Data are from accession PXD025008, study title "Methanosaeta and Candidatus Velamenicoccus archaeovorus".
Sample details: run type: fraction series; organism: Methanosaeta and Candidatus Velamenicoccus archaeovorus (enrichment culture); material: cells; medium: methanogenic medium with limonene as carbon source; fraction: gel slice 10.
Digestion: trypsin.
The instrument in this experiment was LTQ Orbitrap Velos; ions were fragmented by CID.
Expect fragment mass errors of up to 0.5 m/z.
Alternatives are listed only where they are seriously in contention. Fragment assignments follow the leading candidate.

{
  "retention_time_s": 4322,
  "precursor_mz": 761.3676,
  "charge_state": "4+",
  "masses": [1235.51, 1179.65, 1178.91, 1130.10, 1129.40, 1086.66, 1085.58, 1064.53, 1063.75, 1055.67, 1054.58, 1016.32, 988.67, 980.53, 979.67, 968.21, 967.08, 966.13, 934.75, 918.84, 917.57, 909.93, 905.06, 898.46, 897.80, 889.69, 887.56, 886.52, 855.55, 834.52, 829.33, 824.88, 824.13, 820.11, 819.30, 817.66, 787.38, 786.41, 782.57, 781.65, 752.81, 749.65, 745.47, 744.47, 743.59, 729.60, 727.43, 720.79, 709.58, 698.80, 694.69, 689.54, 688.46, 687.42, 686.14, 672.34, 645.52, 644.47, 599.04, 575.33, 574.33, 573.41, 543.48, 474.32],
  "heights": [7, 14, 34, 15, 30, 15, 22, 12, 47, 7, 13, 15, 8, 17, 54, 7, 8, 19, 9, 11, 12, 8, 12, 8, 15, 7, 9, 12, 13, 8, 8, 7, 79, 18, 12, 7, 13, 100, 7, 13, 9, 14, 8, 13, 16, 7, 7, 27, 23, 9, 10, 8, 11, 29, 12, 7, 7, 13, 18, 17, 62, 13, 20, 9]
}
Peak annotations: {"543.48": "y11^2+", "574.33": "y6", "575.33": "y6 isotope", "687.42": "y7", "688.46": "y7 isotope", "694.69": "y19^3+", "752.81": "y14^2+", "781.65": "y15^2+", "786.41": "y8", "787.38": "y8 isotope", "824.88": "b15-H2O^2+", "897.80": "b16^2+", "909.93": "y17^2+", "917.57": "y9", "934.75": "y26^3+", "979.67": "b17^2+", "988.67": "y10", "1063.75": "b19^2+", "1085.58": "y11", "1086.66": "y11 isotope", "1129.40": "b20^2+", "1178.91": "b21^2+"}
Interpretation: IQDSFNEAGFDWAGQKYPAMVLPGMAAK (almost certain, 99%)
Chemical formula: C138H204N34O40S2 | Monoisotopic mass: 3041.4415 Da | Mass error: -0.1 ppm | Explained intensity: 50% | Bond coverage: 12 of 27 | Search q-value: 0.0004 | Neutral mass: 3041.441 Da | Order not shown by the fragments: I1-Q2, D3-G9, F10-D11, W12-A13, Q15-K16, P23-K28